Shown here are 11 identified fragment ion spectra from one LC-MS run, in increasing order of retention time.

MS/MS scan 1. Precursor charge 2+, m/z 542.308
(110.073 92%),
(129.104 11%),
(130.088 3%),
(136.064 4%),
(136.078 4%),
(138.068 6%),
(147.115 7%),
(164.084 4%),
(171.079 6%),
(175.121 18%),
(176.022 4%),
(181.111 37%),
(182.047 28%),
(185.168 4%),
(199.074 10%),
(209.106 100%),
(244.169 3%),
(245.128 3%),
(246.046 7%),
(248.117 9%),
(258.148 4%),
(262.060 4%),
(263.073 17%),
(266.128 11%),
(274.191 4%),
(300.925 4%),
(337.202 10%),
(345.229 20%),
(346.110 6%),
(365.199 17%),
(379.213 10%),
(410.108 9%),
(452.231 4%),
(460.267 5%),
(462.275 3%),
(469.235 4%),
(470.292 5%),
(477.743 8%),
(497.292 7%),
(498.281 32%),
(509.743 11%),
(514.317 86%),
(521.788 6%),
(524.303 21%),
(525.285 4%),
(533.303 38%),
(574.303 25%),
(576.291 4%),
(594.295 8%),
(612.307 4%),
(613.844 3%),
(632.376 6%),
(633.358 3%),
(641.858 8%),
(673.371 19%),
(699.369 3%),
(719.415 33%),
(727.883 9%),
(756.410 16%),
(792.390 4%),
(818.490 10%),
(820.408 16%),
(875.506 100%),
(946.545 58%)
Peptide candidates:
- HAGVSVATVSR [almost certain]
Molecular formula: C45H78N16O15; Backbone bonds with an ion: 7 of 10; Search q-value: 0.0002; Order not shown by the fragments: V6-A7, T8-S10
Labelled peaks: 110.073: immonium H; 175.121: y1; 181.111: a2; 209.106: b2; 245.128: y2-NH3; 248.117: b3-H2O; 258.148: internal SVA; 266.128: b3; 337.202: a4; 365.199: b4; 452.231: b5; 462.275: y4; 632.376: y6; 719.415: y7; 818.490: y8; 875.506: y9; 946.545: y10

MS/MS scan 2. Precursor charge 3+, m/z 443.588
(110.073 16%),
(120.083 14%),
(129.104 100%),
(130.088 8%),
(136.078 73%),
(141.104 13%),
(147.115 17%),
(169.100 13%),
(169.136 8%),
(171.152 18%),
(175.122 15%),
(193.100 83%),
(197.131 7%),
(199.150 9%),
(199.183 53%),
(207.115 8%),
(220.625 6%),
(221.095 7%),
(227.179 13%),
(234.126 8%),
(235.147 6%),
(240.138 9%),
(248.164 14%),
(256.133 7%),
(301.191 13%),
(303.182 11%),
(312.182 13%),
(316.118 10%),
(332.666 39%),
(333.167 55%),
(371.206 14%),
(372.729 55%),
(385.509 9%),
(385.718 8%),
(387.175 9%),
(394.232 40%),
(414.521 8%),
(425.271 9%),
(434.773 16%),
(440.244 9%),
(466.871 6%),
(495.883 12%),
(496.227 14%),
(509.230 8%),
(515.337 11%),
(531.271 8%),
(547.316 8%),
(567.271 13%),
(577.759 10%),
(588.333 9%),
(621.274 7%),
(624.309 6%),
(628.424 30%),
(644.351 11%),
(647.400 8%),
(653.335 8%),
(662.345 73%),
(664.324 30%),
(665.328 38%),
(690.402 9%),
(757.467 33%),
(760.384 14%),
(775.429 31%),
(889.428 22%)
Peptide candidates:
- LKVVEGDYIHR [highly likely]
Molecular formula: C60H97N17O17; Backbone bonds with an ion: 6 of 10; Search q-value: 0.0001; Order not shown by the fragments: L1-V4, G6-D7
Labelled peaks: 110.073: immonium H; 136.078: immonium Y; 175.122: y1; 312.182: y2; 425.271: y3; 588.333: y4; 760.384: y6; 889.428: y7

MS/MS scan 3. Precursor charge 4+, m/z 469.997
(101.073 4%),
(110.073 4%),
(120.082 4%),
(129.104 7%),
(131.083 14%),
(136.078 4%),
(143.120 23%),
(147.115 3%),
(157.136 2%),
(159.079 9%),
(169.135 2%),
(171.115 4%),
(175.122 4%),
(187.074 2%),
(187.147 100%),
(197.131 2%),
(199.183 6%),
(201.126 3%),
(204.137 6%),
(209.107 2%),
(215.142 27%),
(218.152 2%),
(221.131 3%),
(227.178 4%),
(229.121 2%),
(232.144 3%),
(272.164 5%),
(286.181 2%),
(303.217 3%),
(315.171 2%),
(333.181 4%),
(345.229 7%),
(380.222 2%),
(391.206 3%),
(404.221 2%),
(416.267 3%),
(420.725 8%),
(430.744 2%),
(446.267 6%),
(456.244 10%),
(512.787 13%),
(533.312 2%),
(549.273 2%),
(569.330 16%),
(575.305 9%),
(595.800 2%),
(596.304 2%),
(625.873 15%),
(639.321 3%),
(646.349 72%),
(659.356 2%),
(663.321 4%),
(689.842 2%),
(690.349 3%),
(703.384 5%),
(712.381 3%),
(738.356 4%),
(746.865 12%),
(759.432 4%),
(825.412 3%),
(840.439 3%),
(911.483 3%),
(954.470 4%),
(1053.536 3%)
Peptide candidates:
- GITINTSHVEYETEKR [almost certain]
Molecular formula: C80H129N23O29; Backbone bonds with an ion: 12 of 15; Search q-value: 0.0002; Order not shown by the fragments: G1-I2, Y11-E12, T13-E14
Labelled peaks: 110.073: immonium H; 136.078: immonium Y; 143.120: a2; 171.115: b2; 175.122: y1; 272.164: b3; 303.217: y2; 533.312: y4; 595.800: y9(2+); 596.304: y9(2+) isotope; 639.321: y10(2+); 689.842: y11(2+); 690.349: y11(2+) isotope; 738.356: y12-NH3(2+); 746.865: y12(2+); 825.412: y6; 954.470: y7; 1053.536: y8
Likely interfering peptide: SALLIAHKDDIGR (3+, m/z 470.27): 159.079: b2; 232.144: y2; 345.229: y3; 703.384: y6; 840.439: y7; 911.483: y8

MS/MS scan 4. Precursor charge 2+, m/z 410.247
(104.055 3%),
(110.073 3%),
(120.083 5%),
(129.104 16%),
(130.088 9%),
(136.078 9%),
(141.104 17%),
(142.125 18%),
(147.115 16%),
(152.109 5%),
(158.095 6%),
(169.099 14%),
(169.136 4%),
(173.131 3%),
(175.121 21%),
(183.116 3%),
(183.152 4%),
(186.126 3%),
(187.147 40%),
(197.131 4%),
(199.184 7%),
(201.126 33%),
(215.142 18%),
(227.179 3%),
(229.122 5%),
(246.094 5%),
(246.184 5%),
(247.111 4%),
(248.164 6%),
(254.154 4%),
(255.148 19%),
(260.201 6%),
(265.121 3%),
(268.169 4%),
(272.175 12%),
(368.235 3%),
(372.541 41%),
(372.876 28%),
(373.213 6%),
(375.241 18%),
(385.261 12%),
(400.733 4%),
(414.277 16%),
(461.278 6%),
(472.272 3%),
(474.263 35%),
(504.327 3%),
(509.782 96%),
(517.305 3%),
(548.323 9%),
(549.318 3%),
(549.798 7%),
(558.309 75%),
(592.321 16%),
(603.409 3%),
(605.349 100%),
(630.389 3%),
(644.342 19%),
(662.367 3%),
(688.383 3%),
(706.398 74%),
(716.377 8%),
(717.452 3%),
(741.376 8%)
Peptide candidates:
- ITGYLPR [almost certain]
Molecular formula: C38H62N10O10; Backbone bonds with an ion: 6 of 6; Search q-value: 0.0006; Order not shown by the fragments: none
Labelled peaks: 136.078: immonium Y; 158.095: y1-NH3; 175.121: y1; 187.147: a2; 197.131: b2-H2O; 215.142: b2; 254.154: b3-H2O; 255.148: y2-NH3; 272.175: y2; 368.235: y3-NH3; 385.261: y3; 548.323: y4; 605.349: y5; 688.383: y6-H2O; 706.398: y6

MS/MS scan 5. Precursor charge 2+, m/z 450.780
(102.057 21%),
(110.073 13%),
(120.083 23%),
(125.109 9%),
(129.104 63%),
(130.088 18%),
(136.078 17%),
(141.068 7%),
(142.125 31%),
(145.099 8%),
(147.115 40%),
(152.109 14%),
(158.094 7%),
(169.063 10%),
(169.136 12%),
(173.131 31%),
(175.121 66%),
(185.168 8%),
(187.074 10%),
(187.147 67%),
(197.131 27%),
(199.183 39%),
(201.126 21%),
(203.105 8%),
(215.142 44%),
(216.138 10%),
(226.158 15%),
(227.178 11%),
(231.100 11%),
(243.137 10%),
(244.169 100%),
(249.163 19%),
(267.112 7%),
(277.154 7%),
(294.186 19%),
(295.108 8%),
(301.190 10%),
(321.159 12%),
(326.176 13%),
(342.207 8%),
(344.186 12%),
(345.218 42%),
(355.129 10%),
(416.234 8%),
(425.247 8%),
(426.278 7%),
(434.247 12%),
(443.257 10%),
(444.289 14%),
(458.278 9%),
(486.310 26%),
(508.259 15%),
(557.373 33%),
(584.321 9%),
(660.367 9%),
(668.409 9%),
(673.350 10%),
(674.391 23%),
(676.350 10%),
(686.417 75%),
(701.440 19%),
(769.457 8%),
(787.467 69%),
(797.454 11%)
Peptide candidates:
- LTELVTPK [almost certain]
Molecular formula: C41H73N9O13; Backbone bonds with an ion: 7 of 7; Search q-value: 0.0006; Order not shown by the fragments: none
Labelled peaks: 102.057: immonium E; 129.104: y1-H2O; 130.088: y1-NH3; 147.115: y1; 173.131: internal VT-CO; 187.147: a2; 197.131: b2-H2O; 201.126: internal VT; 203.105: internal TE-CO; 215.142: b2; 226.158: y2-H2O; 231.100: internal TE; 243.137: internal EL; 244.169: y2; 326.176: b3-H2O; 342.207: internal ELV; 344.186: b3; 345.218: y3; 426.278: y4-H2O; 443.257: internal TELV; 444.289: y4; 557.373: y5; 668.409: y6-H2O; 686.417: y6; 769.457: y7-H2O; 787.467: y7

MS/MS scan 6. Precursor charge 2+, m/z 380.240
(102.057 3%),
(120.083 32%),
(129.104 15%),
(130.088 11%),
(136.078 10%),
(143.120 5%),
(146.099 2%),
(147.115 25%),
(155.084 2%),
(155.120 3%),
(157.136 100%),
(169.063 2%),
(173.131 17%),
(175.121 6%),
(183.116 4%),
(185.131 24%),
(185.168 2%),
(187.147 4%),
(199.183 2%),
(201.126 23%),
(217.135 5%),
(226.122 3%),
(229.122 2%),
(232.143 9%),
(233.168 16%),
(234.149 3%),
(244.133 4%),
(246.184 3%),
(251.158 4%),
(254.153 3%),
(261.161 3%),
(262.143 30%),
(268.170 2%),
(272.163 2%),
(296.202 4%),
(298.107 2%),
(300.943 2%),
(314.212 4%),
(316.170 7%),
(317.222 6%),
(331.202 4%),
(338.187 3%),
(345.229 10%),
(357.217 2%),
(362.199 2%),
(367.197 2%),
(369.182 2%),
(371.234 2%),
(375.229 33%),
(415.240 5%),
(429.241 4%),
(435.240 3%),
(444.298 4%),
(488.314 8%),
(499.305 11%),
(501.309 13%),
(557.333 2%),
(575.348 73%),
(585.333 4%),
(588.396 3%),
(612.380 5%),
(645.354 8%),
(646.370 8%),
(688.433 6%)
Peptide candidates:
- ALSILDK [almost certain]
Molecular formula: C34H62N8O11; Backbone bonds with an ion: 6 of 6; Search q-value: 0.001; Order not shown by the fragments: none
Labelled peaks: 129.104: y1-H2O; 130.088: y1-NH3; 147.115: y1; 157.136: a2; 173.131: internal LS-CO; 183.116: internal LS-H2O; 185.131: b2; 201.126: internal LS; 229.122: internal LD; 244.133: y2-H2O; 254.153: b3-H2O; 262.143: y2; 272.163: b3; 296.202: internal LSI-H2O; 314.212: internal LSI; 357.217: y3-H2O; 371.234: p-H2O(2+); 375.229: y3; 429.241: internal SILD; 488.314: y4; 557.333: y5-H2O; 575.348: y5; 688.433: y6

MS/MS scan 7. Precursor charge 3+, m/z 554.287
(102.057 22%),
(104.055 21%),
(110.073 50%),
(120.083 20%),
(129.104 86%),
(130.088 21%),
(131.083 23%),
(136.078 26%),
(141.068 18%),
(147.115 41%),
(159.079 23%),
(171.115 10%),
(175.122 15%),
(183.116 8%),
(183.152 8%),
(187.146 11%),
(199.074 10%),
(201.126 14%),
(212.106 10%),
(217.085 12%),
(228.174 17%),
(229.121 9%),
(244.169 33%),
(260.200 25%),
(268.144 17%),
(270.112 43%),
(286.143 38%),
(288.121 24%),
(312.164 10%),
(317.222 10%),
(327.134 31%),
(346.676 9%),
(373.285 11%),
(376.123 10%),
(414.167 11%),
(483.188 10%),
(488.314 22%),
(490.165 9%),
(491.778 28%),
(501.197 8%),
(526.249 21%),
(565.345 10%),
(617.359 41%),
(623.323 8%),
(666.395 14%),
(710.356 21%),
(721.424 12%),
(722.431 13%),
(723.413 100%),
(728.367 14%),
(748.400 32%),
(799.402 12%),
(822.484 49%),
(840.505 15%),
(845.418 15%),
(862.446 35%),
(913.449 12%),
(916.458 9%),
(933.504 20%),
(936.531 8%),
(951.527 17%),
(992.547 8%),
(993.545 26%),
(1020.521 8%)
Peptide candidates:
- KVPNDSSANMEDILK [almost certain]
Molecular formula: C69H117N19O26S; Backbone bonds with an ion: 10 of 14; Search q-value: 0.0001; Order not shown by the fragments: K1-V2, P3-S6
Labelled peaks: 102.057: immonium E; 104.055: immonium M; 129.104: y1-H2O; 130.088: y1-NH3; 147.115: y1; 187.146: y3(2+); 228.174: b2; 260.200: y2; 312.164: b6-H2O(2+); 327.134: internal PND; 373.285: y3; 376.123: internal MED; 414.167: internal PNDS; 488.314: y4; 490.165: internal NMED; 501.197: internal PNDSS; 617.359: y5; 623.323: b6-H2O; 710.356: b7-H2O; 728.367: b7; 748.400: y6; 799.402: b8; 845.418: y7-NH3; 862.446: y7; 913.449: b9; 916.458: y8-NH3; 1020.521: y9

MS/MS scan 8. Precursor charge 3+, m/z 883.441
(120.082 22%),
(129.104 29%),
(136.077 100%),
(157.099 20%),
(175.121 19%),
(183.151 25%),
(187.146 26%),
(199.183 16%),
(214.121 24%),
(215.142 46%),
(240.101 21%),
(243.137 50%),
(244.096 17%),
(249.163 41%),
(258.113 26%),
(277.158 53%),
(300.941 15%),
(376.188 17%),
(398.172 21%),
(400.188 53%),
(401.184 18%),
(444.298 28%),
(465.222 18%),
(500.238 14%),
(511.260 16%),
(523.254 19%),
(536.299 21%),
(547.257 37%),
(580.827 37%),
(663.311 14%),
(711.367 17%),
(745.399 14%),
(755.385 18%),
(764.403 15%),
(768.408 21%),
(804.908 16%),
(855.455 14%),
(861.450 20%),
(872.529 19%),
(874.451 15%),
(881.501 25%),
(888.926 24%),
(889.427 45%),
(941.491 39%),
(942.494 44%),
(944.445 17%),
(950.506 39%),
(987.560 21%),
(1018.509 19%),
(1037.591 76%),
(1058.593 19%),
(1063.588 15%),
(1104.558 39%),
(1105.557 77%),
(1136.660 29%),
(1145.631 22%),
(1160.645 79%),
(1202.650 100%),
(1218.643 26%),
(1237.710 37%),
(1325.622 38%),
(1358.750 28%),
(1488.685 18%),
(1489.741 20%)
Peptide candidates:
- TLDMLHIEENEYPLSVQIFGGDK [highly likely]
Molecular formula: C118H182N28O39S; Backbone bonds with an ion: 8 of 22; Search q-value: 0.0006; Order not shown by the fragments: T1-L2, D3-E11, S15-V16, Q17-I18, G20-K23
Labelled peaks: 120.082: immonium F; 129.104: y1-H2O; 136.077: immonium Y; 187.146: a2; 215.142: b2; 376.188: y4; 523.254: y5; 580.827: y11(2+); 663.311: b11(2+); 764.403: y7; 950.506: y9; 1063.588: y10; 1160.645: y11; 1325.622: b11; 1488.685: b12
Likely interfering peptide: YLMGVGSADSLIDGVIR (2+, m/z 883.48): 175.121: y1; 277.158: b2; 444.298: y4; 465.222: b4; 872.529: y8; 987.560: y9; 1058.593: y10; 1145.631: y11; 1202.650: y12; 1358.750: y14

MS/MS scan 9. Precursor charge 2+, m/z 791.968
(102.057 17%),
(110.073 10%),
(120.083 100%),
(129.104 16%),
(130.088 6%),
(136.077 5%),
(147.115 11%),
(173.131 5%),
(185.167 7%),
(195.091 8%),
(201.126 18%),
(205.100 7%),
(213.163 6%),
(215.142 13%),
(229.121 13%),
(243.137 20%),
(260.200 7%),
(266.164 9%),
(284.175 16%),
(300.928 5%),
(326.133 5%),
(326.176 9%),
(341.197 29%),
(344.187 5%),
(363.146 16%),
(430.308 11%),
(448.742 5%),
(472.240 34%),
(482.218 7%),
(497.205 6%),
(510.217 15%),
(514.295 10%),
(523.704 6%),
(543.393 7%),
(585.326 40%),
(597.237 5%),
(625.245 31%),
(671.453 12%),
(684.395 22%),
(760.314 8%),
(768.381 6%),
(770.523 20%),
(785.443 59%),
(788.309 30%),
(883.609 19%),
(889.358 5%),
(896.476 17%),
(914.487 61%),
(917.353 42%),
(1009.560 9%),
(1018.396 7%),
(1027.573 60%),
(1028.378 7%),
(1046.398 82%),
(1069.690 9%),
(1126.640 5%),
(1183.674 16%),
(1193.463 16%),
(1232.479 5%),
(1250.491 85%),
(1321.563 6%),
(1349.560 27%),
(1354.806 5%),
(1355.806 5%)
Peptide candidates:
- VEGNNWLVQLGILK [highly likely]
Molecular formula: C73H119N19O20; Backbone bonds with an ion: 9 of 13; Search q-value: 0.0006; Order not shown by the fragments: V1-E2, G3-N5, G11-I12
Labelled peaks: 102.057: immonium E; 129.104: y1-H2O; 130.088: y1-NH3; 147.115: y1; 201.126: a2; 229.121: b2; 260.200: y2; 430.308: y4; 497.205: b5-NH3; 543.393: y5; 671.453: y6; 770.523: y7; 883.609: y8; 1069.690: y9; 1354.806: y12; 1355.806: y12 isotope

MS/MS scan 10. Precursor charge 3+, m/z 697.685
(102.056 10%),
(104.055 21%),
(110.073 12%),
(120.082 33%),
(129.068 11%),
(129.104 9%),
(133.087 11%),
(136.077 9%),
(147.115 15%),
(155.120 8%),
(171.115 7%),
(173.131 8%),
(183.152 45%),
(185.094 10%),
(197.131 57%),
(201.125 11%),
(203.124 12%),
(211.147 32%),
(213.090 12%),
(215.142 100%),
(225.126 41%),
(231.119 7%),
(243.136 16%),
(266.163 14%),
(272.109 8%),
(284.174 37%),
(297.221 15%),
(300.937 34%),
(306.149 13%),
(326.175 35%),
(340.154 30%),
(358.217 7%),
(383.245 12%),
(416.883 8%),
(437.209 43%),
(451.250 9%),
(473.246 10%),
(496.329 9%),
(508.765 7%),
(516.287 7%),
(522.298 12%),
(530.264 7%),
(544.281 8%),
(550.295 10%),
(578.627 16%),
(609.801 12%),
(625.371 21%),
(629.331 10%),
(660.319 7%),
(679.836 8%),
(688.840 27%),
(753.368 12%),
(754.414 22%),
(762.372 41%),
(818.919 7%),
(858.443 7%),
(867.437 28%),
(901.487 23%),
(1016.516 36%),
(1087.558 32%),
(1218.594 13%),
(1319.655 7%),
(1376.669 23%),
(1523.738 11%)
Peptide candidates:
- EIDPLFGTMADFEELVHK [almost certain]
Molecular formula: C95H143N21O30S; Backbone bonds with an ion: 16 of 17; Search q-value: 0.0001; Order not shown by the fragments: E1-I2
Labelled peaks: 102.056: a1; 104.055: immonium M; 110.073: immonium H; 120.082: immonium F; 129.104: y1-H2O; 147.115: y1; 183.152: internal PL-CO; 185.094: internal DP-CO; 211.147: internal PL; 213.090: internal DP; 215.142: a2; 225.126: b2-H2O; 243.136: b2; 266.163: y2-H2O; 284.174: y2; 306.149: internal FGT; 326.175: internal IDP; 340.154: b3-H2O; 358.217: internal PLF; 383.245: y3; 437.209: b4-H2O; 451.250: y7(2+); 473.246: internal DPLF; 496.329: y4; 508.765: y8(2+); 516.287: internal PLFGT; 544.281: y9(2+); 550.295: b5-H2O; 578.627: y15(3+); 609.801: y10(2+); 625.371: y5; 660.319: y11(2+); 679.836: y12-H2O(2+); 688.840: y12(2+); 753.368: y13-H2O(2+); 754.414: y6; 762.372: y13(2+); 818.919: y14(2+); 858.443: y15-H2O(2+); 867.437: y15(2+); 901.487: y7; 1016.516: y8; 1087.558: y9; 1218.594: y10; 1319.655: y11; 1376.669: y12; 1523.738: y13

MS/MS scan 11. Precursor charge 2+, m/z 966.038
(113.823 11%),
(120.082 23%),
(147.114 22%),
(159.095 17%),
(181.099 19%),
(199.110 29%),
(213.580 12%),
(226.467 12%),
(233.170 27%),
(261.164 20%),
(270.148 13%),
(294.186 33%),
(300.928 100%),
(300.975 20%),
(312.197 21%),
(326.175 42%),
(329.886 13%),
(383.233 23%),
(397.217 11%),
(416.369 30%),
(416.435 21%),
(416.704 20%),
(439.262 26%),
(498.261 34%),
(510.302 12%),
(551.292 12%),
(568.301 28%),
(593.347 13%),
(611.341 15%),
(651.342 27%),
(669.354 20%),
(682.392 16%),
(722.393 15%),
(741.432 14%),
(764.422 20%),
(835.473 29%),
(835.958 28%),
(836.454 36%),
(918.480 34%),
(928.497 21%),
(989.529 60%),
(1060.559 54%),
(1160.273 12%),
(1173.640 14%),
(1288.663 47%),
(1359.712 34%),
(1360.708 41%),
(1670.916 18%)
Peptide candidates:
- LFPTIADLAAAEEDTLLK [highly likely]
Molecular formula: C88H143N19O29; Backbone bonds with an ion: 8 of 17; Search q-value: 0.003; Order not shown by the fragments: L1-F2, P3-I5, A11-L17
Labelled peaks: 120.082: immonium F; 147.114: y1; 233.170: a2; 261.164: b2; 294.186: internal PTI-H2O; 312.197: internal PTI; 383.233: internal PTIA; 498.261: internal PTIAD; 611.341: internal PTIADL; 835.958: y16(2+); 836.454: y16(2+) isotope; 918.480: y8; 989.529: y9; 1060.559: y10; 1173.640: y11; 1288.663: y12; 1359.712: y13; 1360.708: y13 isotope; 1670.916: y16

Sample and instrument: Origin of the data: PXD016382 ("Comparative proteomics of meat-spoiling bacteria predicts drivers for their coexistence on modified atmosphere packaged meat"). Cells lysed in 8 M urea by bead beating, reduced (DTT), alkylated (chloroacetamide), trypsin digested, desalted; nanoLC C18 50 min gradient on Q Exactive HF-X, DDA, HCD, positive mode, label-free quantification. Sample details: material: bacterial cells; medium: meat simulation medium; time: exponential growth phase. For digestion, trypsin was used. These are HCD spectra acquired on Q Exactive HF-X.